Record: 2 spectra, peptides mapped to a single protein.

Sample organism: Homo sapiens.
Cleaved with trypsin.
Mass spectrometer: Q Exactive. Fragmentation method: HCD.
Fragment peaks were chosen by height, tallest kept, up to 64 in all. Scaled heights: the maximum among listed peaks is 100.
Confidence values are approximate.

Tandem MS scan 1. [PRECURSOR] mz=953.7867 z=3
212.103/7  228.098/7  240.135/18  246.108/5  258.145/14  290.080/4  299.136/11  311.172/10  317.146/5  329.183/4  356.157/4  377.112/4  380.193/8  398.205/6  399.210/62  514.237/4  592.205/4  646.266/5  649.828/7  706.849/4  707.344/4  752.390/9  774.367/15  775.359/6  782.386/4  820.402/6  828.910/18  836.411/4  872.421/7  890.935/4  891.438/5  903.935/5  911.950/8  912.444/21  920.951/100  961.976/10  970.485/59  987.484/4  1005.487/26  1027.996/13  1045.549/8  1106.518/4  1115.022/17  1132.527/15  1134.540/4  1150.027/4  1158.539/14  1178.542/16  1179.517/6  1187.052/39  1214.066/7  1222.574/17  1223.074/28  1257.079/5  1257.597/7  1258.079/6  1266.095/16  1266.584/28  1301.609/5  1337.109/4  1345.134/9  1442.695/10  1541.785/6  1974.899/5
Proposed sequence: VASASAGSC(pam)DVPSPFNHRPGSHLDSHR
Confidence: probable
Other possibilities: nothing close
Fragment matches: 399.210 (y3), 514.237 (y4), 1005.487 (y9), 649.828 (y11^2), 706.849 (y12^2), 828.910 (y14^2), 872.421 (y15^2), 920.951 (y16^2), 970.485 (y17^2), 1027.996 (y18^2), 1115.022 (y19^2), 1158.539 (y20^2), 1187.052 (y21^2), 1222.574 (y22^2), 1266.095 (y23^2), 1301.609 (y24^2), 258.145 (b3), 329.183 (b4), 987.484 (y9-H2O), 820.402 (y14-NH3^2), 911.950 (y16-H2O^2), 912.444 (y16-NH3^2), 961.976 (y17-NH3^2), 1106.518 (y19-NH3^2), 1150.027 (y20-NH3^2), 1178.542 (y21-NH3^2), 1214.066 (y22-NH3^2), 1257.079 (y23-H2O^2), 240.135 (b3-H2O), 311.172 (b4-H2O), 398.205 (b5-H2O), 228.098 (internal SAS-H2O), 246.108 (internal SAS), 290.080 (internal C(pam)D), 317.146 (internal ASAS), 377.112 (internal SC(pam)D), 1223.074 (y22^2+i)

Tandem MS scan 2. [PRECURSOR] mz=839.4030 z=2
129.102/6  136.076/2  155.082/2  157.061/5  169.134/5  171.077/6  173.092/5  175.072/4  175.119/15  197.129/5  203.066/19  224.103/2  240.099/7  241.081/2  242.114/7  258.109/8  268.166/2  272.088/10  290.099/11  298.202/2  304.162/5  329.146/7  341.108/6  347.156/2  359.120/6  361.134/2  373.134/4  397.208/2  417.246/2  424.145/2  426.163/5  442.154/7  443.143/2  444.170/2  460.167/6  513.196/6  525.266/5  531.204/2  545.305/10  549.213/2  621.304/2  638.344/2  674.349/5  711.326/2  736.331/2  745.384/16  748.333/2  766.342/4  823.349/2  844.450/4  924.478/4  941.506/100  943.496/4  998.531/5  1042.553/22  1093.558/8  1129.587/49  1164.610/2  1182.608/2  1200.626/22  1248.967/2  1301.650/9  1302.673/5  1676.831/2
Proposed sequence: SDSSTASTPVAEQIER
Confidence: secure
Other possibilities: nothing close
Fragment matches: 175.119 (y1), 304.162 (y2), 417.246 (y3), 545.305 (y4), 674.349 (y5), 745.384 (y6), 844.450 (y7), 941.506 (y8), 1042.553 (y9), 1129.587 (y10), 1200.626 (y11), 203.066 (b2), 290.099 (b3), 549.213 (b6), 924.478 (y8-NH3), 1182.608 (y11-H2O), 272.088 (b3-H2O), 359.120 (b4-H2O), 460.167 (b5-H2O), 531.204 (b6-H2O), 175.072 (a2), 155.082 (internal TA-H2O), 169.134 (internal PV-CO), 173.092 (internal TA), 197.129 (internal PV), 240.099 (internal EQ-H2O), 258.109 (internal EQ), 268.166 (internal PVA), 329.146 (internal AEQ), 347.156 (internal SSTA), 397.208 (internal PVAE), 525.266 (internal PVAEQ)

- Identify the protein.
  Drebrin (DBN1, Q16643).

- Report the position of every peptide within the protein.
  VASASAGSCDVPSPFNHRPGSHLDSHR (300-326), SDSSTASTPVAEQIER (339-354).

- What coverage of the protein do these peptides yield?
  Residues covered: 43; residues in the protein: 649; coverage: 7%.